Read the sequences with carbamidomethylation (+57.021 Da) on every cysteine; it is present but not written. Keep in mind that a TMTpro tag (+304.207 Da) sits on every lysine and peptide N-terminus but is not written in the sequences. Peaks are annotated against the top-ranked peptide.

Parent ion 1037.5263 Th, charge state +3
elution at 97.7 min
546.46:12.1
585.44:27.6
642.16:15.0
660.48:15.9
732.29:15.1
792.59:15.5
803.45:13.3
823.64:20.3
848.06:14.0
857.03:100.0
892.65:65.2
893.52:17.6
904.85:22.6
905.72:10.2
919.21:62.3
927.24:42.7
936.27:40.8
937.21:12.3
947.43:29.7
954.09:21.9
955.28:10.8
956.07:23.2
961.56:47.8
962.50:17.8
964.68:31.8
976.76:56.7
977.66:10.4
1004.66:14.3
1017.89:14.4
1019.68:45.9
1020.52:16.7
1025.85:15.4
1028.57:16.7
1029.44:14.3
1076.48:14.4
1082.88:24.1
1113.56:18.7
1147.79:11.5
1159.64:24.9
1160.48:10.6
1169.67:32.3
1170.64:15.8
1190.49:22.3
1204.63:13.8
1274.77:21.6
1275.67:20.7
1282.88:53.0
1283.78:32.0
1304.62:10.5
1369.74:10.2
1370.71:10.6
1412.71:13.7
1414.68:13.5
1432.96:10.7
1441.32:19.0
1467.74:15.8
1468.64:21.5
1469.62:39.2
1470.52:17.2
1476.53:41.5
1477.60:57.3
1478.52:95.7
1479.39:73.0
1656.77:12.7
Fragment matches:
m/z 546.46: y4
m/z 947.43: y8
m/z 1076.48: y9
m/z 1204.63: y10
m/z 919.21: y13++
m/z 976.76: y14++
m/z 1190.49: y18++
m/z 732.29: b4
m/z 1159.64: b8
m/z 904.85: b11++
m/z 954.09: b12++
m/z 1082.88: b14++
m/z 1282.88: b18++
m/z 1412.71: b20++
m/z 1468.64: b21++
m/z 585.44: b3-H2O
m/z 803.45: y6 or b5
m/z 1160.48: b8 M+1
ID: GLQEAQLDDTKVQEGSQEEELR
Estimated confidence: 90%
Modified residues: only the fixed ones; Precursor error: -14.6 ppm; Share of listed intensity explained: 27%; Backbone bonds with an ion: 10 of 21; Protein match: FYVE and coiled-coil domain-containing protein 1 (FYCO1, Q9BQS8); Position in protein: 594-615; Protein's organism: Homo sapiens; Precursor neutral mass: 3109.557 Da; Stretches of unproven order: G1-E4, A5-D8, T10-K11, G15-E18

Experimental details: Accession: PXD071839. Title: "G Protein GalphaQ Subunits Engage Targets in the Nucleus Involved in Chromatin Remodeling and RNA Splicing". Sample source (organism): Homo sapiens. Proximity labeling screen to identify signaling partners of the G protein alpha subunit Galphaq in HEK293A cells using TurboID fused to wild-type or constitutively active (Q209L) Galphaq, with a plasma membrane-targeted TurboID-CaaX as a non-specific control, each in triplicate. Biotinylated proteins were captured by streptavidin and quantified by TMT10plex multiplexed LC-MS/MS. Sample conditions: strain: HEK293A; material: cells; extract: streptavidin pulldown of biotinylated proteins; multiplexed conditions: Galphaq(Q209L)-TurboID, Galphaq(wild type)-TurboID, TurboID-CaaX control. The proteins underwent trypsin digestion. Spectra were recorded on Orbitrap Fusion using CID fragmentation. The fragment scans are low resolution (about ±0.5 m/z).